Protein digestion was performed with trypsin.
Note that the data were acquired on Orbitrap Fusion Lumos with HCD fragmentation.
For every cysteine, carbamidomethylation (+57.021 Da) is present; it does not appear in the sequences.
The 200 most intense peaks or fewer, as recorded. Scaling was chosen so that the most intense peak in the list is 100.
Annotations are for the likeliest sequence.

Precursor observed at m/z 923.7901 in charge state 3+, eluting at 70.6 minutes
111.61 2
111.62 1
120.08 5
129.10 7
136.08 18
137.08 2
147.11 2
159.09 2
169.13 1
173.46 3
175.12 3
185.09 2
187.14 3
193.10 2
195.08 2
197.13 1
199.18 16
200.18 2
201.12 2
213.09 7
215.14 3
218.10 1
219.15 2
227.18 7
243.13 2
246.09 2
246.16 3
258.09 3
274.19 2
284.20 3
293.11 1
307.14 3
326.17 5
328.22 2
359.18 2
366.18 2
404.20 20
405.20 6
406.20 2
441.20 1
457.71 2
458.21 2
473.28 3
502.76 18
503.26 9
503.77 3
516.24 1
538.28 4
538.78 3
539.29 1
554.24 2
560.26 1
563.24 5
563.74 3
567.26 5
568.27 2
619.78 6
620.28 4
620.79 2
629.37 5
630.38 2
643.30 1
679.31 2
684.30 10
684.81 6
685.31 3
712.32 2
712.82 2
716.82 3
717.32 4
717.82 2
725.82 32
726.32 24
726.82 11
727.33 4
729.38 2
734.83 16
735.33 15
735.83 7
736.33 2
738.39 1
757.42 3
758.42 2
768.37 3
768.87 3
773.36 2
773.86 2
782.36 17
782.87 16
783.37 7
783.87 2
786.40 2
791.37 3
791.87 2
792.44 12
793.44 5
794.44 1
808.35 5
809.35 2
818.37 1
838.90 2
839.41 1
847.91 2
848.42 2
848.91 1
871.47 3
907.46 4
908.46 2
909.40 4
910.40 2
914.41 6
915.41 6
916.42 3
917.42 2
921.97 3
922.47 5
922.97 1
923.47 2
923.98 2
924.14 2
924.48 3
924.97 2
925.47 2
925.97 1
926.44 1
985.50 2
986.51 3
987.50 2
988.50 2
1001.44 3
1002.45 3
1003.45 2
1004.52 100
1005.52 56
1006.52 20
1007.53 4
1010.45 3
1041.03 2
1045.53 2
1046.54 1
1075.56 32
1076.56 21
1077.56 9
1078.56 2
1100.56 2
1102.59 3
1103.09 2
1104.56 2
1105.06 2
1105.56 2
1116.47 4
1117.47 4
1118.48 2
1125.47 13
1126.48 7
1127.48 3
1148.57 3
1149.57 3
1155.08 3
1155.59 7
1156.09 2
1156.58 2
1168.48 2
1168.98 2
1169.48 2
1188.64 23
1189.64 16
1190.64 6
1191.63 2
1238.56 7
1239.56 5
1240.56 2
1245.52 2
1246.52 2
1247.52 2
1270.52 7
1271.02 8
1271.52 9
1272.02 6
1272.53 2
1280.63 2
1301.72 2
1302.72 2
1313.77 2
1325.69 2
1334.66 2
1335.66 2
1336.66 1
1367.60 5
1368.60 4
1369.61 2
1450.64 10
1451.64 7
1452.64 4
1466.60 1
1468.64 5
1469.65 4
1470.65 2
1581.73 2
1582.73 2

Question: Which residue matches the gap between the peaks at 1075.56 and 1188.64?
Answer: Taking the difference yields 113.08, in agreement with leucine or isoleucine (L/I), residue mass 113.08.

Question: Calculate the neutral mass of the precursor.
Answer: Neutral mass = 3 × (m/z − 1.00728) = 2768.348 Da.

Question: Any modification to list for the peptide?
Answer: No modification to report.

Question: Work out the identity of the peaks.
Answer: 175.12 (y1), 246.16 (y2), 473.28 (y4), 629.37 (y6), 792.44 (y7), 907.46 (y8), 1004.52 (y9), 502.76 (y9^2+), 1075.56 (y10), 538.28 (y10^2+), 1188.64 (y11), 1301.72 (y12), 516.24 (b5), 679.31 (b6), 808.35 (b7), 909.40 (b8), 1010.45 (b9), 1125.47 (b10), 563.24 (b10^2+), 1238.56 (b11), 619.78 (b11^2+), 1367.60 (b12), 684.30 (b12^2+), 1468.64 (b13), 734.83 (b13^2+), 1581.73 (b14), 791.37 (b14^2+), 847.91 (b15^2+), 986.51 (y9-H2O), 987.50 (y9-NH3), 871.47 (y16-H2O^2+), 554.24 (b10-H2O^2+), 1450.64 (b13-H2O), 725.82 (b13-H2O^2+), 782.36 (b14-H2O^2+), 838.90 (b15-H2O^2+), 185.09 (PD-CO internal), 187.14 (TI-CO internal), 197.13 (TI-H2O internal), 199.18 (IL-CO internal), 213.09 (PD internal), 215.14 (TI internal), 227.18 (IL internal), 243.13 (LE internal), 293.11 (YE internal), 328.22 (TIL internal), 136.08 (immonium Y), 137.08 (immonium Y iso1), 200.18 (IL-CO internal iso1), 503.26 (y9^2+ iso1), 503.77 (y9^2+ iso2), 538.78 (y10^2+ iso1), 539.29 (y10^2+ iso2), 563.74 (b10^2+ iso1), 620.28 (b11^2+ iso1), 620.79 (b11^2+ iso2), 630.38 (y6 iso1), 684.81 (b12^2+ iso1), 685.31 (b12^2+ iso2), 726.32 (b13-H2O^2+ iso1), 726.82 (b13-H2O^2+ iso2), 727.33 (b13-H2O^2+ iso3), 735.33 (b13^2+ iso1), 735.83 (b13^2+ iso2), 736.33 (b13^2+ iso3), 782.87 (b14-H2O^2+ iso1), 783.37 (b14-H2O^2+ iso2), 783.87 (b14-H2O^2+ iso3), 791.87 (b14^2+ iso1), 793.44 (y7 iso1), 794.44 (y7 iso2), 809.35 (b7 iso1), 839.41 (b15-H2O^2+ iso1), 848.42 (b15^2+ iso1), 848.91 (b15^2+ iso2), 908.46 (y8 iso1), 910.40 (b8 iso1), 988.50 (y9-NH3 iso1), 1005.52 (y9 iso1), 1006.52 (y9 iso2), 1007.53 (y9 iso3), 1076.56 (y10 iso1), 1077.56 (y10 iso2), 1078.56 (y10 iso3), 1126.48 (b10 iso1), 1127.48 (b10 iso2), 1189.64 (y11 iso1), 1190.64 (y11 iso2), 1239.56 (b11 iso1), 1240.56 (b11 iso2), 1302.72 (y12 iso1), 1368.60 (b12 iso1), 1369.61 (b12 iso2), 1451.64 (b13-H2O iso1), 1452.64 (b13-H2O iso2), 1469.65 (b13 iso1), 1470.65 (b13 iso2), 1582.73 (b14 iso1)

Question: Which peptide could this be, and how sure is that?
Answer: KGSENYETTDLETILAPDYGVNIAR
P(correct): 0.99

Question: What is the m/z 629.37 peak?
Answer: The ion observed at m/z 629.37 is y6. It represents the last 6 residues (GVNIAR), charge 1+.

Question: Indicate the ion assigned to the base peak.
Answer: The ion y9 gives the peak at m/z 1004.52; it corresponds to the last 9 residues (PDYGVNIAR), charge 1+.

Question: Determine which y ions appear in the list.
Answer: y1, y2, y4, y6, y7, y8, y9, y10, y11 and y12.

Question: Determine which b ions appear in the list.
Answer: b5, b6, b7, b8, b9, b10, b11, b12, b13, b14 and b15.